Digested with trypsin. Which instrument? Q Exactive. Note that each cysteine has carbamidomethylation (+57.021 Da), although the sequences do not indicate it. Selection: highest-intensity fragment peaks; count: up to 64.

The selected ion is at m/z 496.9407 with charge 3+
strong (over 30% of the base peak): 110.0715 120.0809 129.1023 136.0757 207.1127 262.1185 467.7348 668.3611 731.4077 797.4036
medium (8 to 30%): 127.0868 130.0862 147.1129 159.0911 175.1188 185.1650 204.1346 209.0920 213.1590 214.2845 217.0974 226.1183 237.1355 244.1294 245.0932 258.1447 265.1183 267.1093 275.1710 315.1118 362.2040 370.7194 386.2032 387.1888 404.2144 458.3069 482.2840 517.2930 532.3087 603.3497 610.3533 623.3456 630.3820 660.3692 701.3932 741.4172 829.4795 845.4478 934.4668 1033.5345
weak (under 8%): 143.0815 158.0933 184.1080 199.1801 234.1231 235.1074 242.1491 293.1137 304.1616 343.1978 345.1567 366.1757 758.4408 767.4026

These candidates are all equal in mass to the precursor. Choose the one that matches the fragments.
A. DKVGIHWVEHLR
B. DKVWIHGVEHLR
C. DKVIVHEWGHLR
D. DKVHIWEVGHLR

Option C: DKVIVHEWGHLR. b and y ions matched: 4 for A, 4 for B, 10 for C and 5 for D.

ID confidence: 0.98
Labelled peaks: 175.1188 y1; 482.2840 y4; 668.3611 y5; 797.4036 y6; 934.4668 y7; 467.7348 y7²⁺; 1033.5345 y8; 623.3456 y10²⁺; 244.1294 b2; 343.1978 b3; 158.0933 y1-NH3; 226.1183 b2-H2O; 366.1757 internal VHE; 110.0715 imm. H; 159.0911 imm. W
Likely co-fragmented peptide: YAQIIQEK [z=2] - 147.1129 y1; 235.1074 b2; 404.2144 y3; 630.3820 y5; 758.4408 y6; 829.4795 y7